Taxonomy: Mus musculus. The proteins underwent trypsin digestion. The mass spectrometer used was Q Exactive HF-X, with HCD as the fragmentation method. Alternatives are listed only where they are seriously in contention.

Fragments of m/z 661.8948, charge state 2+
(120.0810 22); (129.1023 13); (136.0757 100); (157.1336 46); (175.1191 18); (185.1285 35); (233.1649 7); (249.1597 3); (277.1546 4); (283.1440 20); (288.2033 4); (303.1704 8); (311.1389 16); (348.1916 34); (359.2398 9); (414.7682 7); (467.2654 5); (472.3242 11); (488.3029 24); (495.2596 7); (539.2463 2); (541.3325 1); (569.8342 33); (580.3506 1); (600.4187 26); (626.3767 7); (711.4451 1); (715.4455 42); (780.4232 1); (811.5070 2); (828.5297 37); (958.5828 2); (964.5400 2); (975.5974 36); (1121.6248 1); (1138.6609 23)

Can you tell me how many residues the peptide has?
11 residues long.

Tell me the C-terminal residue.
Arginine, i.e. R.

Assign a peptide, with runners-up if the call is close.
1) ALYFIDKLALR [secure, 99%]

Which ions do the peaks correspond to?
136.0757 = Imm-Y, 157.1336 = a2, 715.4455 = y6, 828.5297 = y7, 975.5974 = y8, 185.1285 = b2, 348.1916 = b3, 569.8342 = y9++, 600.4187 = y5, 488.3029 = y8++, 1138.6609 = y9, 120.0810 = Imm-F, 283.1440 = int. YF-CO, 175.1191 = y1, 311.1389 = int. YF, 472.3242 = y4, 359.2398 = y3, 495.2596 = b4, 414.7682 = y7++, 626.3767 = y10++, 467.2654 = a4, 277.1546 = int. LY, 288.2033 = y2, 249.1597 = int. LY-CO, 811.5070 = y7-NH3, 539.2463 = int. YFID, 1121.6248 = y9-NH3